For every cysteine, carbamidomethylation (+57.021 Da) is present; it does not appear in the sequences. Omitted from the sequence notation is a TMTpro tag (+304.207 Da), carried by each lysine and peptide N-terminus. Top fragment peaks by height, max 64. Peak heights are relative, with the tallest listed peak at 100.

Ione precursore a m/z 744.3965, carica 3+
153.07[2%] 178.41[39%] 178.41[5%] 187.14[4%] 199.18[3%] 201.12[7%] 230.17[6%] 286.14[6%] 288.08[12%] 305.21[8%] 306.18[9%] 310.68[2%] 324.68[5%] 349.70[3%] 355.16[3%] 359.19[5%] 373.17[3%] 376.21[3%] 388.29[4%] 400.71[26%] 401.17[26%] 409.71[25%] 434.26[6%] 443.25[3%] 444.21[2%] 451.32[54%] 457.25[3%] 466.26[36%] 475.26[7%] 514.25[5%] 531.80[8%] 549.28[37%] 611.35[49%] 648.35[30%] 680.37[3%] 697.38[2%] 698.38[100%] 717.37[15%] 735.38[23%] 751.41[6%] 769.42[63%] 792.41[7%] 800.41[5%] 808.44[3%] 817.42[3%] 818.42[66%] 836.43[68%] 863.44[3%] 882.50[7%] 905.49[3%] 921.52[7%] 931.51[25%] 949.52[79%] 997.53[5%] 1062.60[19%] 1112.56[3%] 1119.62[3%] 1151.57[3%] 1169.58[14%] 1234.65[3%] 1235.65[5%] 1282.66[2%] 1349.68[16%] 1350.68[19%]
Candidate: EDVSTLIGDDLASCK
Reliability: 99%
Alternative assignments: none in contention
Monoisotopic mass: 2230.1648 Da
Precursor mass error: +1.3 ppm
Protein match: tRNA (guanine(6)-N(2))-methyltransferase THUMP3 (THUMPD3, Q9BV44)
Position in protein: 195-209
Measured neutral mass: 2230.168 Da
Order not fixed by the main ion series: none
Explained peaks: {"y3": 698.38, "b6": 949.52, "b5": 836.43, "b5-H2O": 818.42, "y4": 769.42, "y1": 451.32, "y2": 611.35, "b2": 549.28, "b3": 648.35, "int. IGDD": 401.17, "b6-H2O": 931.51, "b4": 735.38, "b7": 1062.60, "b10 isotope": 1350.68, "b10": 1349.68, "b4-H2O": 717.37, "y8": 1169.58, "int. GDD": 288.08, "y2 2+": 306.18, "intact tag": 305.21, "y5": 882.50, "a6": 921.52, "y4-H2O": 751.41, "b1": 434.26, "int. IGD": 286.14, "y6": 997.53, "b9 isotope": 1235.65, "y3-H2O": 680.37, "b9": 1234.65, "b8": 1119.62, "a5": 808.44, "y4-H2O 2+": 376.21, "y7": 1112.56, "y8-H2O": 1151.57, "y3 2+": 349.70, "y9": 1282.66}

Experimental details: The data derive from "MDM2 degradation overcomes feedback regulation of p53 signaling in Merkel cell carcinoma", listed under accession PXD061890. This one is from Homo sapiens. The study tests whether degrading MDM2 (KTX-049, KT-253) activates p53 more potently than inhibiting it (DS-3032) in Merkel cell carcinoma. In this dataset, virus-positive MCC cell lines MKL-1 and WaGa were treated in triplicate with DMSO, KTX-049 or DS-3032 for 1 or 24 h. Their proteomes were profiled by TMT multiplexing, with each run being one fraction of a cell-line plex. Protease used: trypsin. The fragmentation method was HCD, and the measurements were made on Orbitrap Fusion Lumos.